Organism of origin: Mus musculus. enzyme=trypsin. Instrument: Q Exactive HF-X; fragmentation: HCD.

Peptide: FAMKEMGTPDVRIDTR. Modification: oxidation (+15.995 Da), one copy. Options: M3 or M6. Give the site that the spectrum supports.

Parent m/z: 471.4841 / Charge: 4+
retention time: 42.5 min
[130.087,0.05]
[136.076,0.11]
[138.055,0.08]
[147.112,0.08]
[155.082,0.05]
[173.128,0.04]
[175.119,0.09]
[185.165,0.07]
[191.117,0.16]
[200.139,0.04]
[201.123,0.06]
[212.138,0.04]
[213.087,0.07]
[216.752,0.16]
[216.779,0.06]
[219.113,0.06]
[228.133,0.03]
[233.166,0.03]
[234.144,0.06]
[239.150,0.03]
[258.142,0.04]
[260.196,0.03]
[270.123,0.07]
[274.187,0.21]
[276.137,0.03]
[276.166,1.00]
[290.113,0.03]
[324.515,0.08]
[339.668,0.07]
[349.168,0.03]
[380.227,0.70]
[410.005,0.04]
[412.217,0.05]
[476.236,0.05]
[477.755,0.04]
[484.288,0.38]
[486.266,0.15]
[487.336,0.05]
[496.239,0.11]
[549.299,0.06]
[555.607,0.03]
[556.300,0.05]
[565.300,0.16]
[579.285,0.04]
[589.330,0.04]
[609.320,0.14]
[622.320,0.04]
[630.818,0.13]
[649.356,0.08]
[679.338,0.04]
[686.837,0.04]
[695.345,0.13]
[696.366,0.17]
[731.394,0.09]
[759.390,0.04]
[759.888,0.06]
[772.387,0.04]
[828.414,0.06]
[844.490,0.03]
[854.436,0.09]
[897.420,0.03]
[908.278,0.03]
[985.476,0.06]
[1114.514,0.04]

The residue carrying it is M3: FAM[Oxidation]KEMGTPDVRIDTR. ion(s): y11 2+ at 630.818, y12 2+ at 695.345 and y13 2+ at 759.390 | fits: M3 | does not fit: M6.

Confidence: 99%
Peak identities: 175.12 y1, 276.17 y2, 380.23 y6 2+, 486.27 y8 2+, 324.52 y8 3+, 565.30 y10 2+, 630.82 y11 2+, 695.35 y12 2+, 759.39 y13 2+, 555.61 y14 3+, 579.29 y15 3+, 219.11 b2, 477.76 y8-NH3 2+, 556.30 y10-H2O 2+, 476.24 b4-H2O, 191.12 a2, 213.09 internal PD, 276.14 internal M[Oxidation]K, 484.29 internal DVRI, 696.37 internal PDVRID, 759.89 y13 2+ iso1